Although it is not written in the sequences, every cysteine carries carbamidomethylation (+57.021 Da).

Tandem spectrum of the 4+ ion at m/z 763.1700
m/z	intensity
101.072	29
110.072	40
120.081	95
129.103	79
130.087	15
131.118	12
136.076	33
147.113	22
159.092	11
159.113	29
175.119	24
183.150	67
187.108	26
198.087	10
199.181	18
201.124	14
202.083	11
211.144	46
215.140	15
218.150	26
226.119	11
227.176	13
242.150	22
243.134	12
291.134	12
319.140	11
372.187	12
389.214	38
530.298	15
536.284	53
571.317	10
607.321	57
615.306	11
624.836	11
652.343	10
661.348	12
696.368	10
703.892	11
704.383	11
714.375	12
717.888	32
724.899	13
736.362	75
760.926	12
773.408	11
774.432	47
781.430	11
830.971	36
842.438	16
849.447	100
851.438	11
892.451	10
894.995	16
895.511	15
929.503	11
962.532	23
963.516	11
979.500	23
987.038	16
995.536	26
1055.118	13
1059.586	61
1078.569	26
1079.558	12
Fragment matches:
147.113 y1 +K
218.150 y2 +A
389.214 y4 +GN
536.284 y5 +F
607.321 y6 +A
736.362 y7 +E
849.447 y8 +L
962.532 y9 +L
1059.586 y10 +P
530.298 y10^2+
187.108 b2 +VS
615.306 b7
714.375 b8 +V
842.438 b9 +Q
979.500 b10 +H
1078.569 b11 +V
661.348 b13^2+ +KD
717.888 b14^2+ +I
774.432 b15^2+ +I
830.971 b16^2+ +L
894.995 b17^2+ +Q
995.536 b19^2+ +SN
129.103 y1-H2O
130.087 y1-NH3
201.124 y2-NH3
372.187 y4-NH3
226.119 b3-H2O
652.343 b13-H2O^2+
929.503 b18-H2O^2+
987.038 b19-NH3^2+
159.113 a2
183.150 int(PL-CO)
199.181 int(II-CO)
202.083 int(SN)
211.144 int(PL)
215.140 int(LE-CO)
227.176 int(II)
242.150 int(LQ)
243.134 int(LE)
319.140 int(FGN)
101.072 immonium Q
110.072 immonium H
120.081 immonium F
ID: VSGGGEKVQHVKDIILQSNPLLEAFGNAK at M+1
Estimated probability: 90%
Chemical formula: C135H222N38O42; Calculated monoisotopic mass: 3047.6404 Da; Protein: Unconventional myosin-If (MYO1F, O00160); Location: 130-158; Protein's organism: Homo sapiens; Residues whose order the peaks leave open: V1-S2, G3-K7, K12-D13, S18-N19, G26-N27

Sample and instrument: The sample is from Homo sapiens. Sample details: material: peripheral blood mononuclear cells; treatment: inflammatory stimulation; extract: cytoplasmic protein fraction; method: Q Exactive, shotgun LC-MS/MS. Cleavage enzyme: trypsin. The fragmentation method was HCD.